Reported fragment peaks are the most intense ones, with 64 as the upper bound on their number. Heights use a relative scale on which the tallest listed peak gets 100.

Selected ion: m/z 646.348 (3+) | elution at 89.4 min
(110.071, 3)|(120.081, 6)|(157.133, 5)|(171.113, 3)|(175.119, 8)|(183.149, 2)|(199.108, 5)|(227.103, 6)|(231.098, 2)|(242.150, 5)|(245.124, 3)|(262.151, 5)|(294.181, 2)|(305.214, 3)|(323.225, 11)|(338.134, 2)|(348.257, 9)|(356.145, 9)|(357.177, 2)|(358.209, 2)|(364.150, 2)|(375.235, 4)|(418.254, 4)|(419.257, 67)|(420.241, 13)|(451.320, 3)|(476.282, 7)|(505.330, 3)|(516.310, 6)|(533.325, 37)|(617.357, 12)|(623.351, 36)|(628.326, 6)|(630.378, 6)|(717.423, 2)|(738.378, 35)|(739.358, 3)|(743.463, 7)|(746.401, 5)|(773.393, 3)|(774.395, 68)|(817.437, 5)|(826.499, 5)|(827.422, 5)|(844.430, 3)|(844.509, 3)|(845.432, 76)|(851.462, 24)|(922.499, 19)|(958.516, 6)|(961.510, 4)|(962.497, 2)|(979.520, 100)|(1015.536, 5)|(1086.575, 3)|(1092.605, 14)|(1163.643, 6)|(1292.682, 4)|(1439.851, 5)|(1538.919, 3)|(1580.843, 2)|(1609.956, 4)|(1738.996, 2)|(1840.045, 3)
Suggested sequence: (tmtpro)-NPEEAIGALDFTLSR 99%
Monoisotopic mass: 1936.0226 Da | Share of listed intensity explained: 80% | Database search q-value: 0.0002 | Observed mass: 1936.022 Da
What each peak is:
* 120.081 = imm F
* 171.113 = int. IG
* 175.119 = y1
* 199.108 = int. PE-CO
* 227.103 = int. PE
* 242.150 = int. AIG
* 245.124 = y2-NH3
* 262.151 = y2
* 305.214 = tag ion
* 338.134 = int. PEE-H2O
* 356.145 = int. PEE
* 357.177 = int. GALD
* 358.209 = y3-NH3
* 364.150 = int. DFT
* 375.235 = y3
* 419.257 = b1
* 476.282 = y4
* 516.310 = b2
* 617.357 = a3
* 623.351 = y5
* 628.326 = b3-NH3
* 738.378 = y6
* 746.401 = a4
* 774.395 = b4
* 817.437 = a5
* 827.422 = b5-H2O
* 845.432 = b5
* 851.462 = y7
* 922.499 = y8
* 958.516 = b6
* 961.510 = y9-H2O
* 962.497 = y9-NH3
* 979.520 = y9
* 1015.536 = b7
* 1086.575 = b8
* 1092.605 = y10
* 1163.643 = y11
* 1292.682 = y12

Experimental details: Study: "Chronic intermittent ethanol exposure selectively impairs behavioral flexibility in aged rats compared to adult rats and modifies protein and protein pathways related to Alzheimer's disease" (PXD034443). The sample was obtained from Rattus norvegicus. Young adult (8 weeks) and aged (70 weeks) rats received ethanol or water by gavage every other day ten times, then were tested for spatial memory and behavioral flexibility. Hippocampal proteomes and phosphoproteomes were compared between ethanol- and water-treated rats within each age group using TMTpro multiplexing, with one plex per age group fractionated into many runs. Experimental condition: material: hippocampus; time: aged (70 weeks old at start); tmt mix: ethanol gavage and water gavage rats; fraction: 23. The proteins had been digested by trypsin. Source instrument: Q Exactive HF.